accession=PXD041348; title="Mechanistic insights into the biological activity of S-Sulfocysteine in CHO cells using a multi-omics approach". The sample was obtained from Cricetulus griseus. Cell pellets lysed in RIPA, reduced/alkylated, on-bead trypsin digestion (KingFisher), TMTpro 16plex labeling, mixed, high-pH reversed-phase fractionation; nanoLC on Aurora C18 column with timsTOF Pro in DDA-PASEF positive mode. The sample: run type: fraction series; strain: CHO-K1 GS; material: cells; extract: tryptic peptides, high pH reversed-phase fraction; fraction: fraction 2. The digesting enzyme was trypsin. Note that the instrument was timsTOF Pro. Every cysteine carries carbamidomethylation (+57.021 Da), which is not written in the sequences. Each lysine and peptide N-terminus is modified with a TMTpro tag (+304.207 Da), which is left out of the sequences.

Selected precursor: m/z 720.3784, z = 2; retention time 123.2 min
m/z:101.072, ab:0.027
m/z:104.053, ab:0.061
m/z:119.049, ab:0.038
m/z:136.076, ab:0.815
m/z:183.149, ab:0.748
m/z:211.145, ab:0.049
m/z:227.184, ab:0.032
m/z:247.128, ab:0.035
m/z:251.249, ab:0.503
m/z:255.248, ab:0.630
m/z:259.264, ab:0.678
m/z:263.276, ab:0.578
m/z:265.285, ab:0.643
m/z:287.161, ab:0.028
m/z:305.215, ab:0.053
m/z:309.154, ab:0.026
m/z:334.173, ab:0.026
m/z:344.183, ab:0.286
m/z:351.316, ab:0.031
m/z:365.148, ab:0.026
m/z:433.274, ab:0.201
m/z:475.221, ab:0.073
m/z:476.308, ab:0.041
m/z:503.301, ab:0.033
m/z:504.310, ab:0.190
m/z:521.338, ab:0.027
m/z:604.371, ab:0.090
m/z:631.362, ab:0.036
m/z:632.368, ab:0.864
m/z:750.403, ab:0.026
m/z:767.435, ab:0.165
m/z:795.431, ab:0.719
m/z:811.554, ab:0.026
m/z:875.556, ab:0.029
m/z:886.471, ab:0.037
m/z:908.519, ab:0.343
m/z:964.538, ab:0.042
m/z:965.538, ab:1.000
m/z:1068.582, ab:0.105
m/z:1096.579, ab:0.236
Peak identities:
| m/z | ion |
|---|---|
| 247.128 | y2 |
| 344.183 | y3 |
| 475.221 | y4 |
| 433.274 | b1 |
| 504.310 | b2 |
| 632.368 | b3 |
| 795.431 | b4 |
| 908.519 | b5 |
| 965.538 | b6 |
| 1096.579 | b7 |
| 604.371 | a3 |
| 767.435 | a4 |
| 1068.582 | a7 |
| 183.149 | internal PI-CO |
| 211.145 | internal PI |
| 101.072 | Imm-Q |
| 104.053 | Imm-M |
| 136.076 | Imm-Y |
| 305.215 | whole tag |
Peptide candidates:
* QAQYLGMPID (confidence 0.99)
Theoretical neutral mass: 1438.7451 Da
Precursor mass error: -2.0 ppm
Intensity explained: 63%
Backbone bonds with an ion: 8 of 9
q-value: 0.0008
Taxon: Cricetulus griseus
Cleavage: one end was not made by the enzyme
Order not shown by the fragments: I9-D10